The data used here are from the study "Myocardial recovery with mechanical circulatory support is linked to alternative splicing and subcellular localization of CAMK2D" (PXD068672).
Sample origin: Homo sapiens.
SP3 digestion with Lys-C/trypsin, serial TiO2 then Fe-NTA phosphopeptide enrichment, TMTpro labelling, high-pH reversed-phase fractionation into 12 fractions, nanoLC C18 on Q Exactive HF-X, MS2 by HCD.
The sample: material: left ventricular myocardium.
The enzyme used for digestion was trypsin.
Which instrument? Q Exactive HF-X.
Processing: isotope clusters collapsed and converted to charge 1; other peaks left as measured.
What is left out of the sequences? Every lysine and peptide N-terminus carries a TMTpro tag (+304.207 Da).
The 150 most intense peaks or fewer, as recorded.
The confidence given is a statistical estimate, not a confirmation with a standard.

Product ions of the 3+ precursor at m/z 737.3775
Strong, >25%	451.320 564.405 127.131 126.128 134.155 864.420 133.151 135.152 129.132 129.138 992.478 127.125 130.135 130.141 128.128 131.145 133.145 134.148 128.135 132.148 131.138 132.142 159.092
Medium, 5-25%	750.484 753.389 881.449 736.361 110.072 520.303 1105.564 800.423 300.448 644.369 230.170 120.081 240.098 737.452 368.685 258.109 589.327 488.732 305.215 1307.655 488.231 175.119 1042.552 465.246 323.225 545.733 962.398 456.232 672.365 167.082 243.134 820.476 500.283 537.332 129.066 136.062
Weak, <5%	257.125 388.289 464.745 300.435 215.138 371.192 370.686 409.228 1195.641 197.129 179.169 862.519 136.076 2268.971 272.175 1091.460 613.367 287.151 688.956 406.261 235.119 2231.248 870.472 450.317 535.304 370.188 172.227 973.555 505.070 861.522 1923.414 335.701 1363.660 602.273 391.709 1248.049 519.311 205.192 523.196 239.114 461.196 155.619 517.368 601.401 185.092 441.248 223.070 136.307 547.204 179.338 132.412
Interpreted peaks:
451.320,y1
564.405,y2
127.131,tag reporter
126.128,tag reporter
134.155,tag reporter
864.420,b5-H3PO4
133.151,tag reporter
135.152,tag reporter
129.132,tag reporter
129.138,tag reporter
992.478,b6-H3PO4
127.125,tag reporter
130.135,tag reporter
130.141,tag reporter
128.128,tag reporter
131.145,tag reporter
133.145,tag reporter
134.148,tag reporter
128.135,tag reporter
132.148,tag reporter
131.138,tag reporter
132.142,tag reporter
159.092,Imm-W
750.484,y3
520.303,b2
1105.564,b7-H3PO4
240.098,int EQ-H2O
258.109,int EQ
589.327,b3-H3PO4
305.215,whole tag
962.398,b5
243.134,int LE
257.125,int QQ
215.138,int LE-CO
371.192,int QLE
406.261,b1
861.522,y4-NH3
Potential peptides: {"TNS(+79.97)M(+15.99)QQLEQWIK": "almost certain"}
Calculated monoisotopic mass: 2209.1100 Da
Mass error: +0.3 ppm
Bond coverage: 6 of 11
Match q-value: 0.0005
Residues whose order the peaks leave open: S3-Q5, Q6-Q9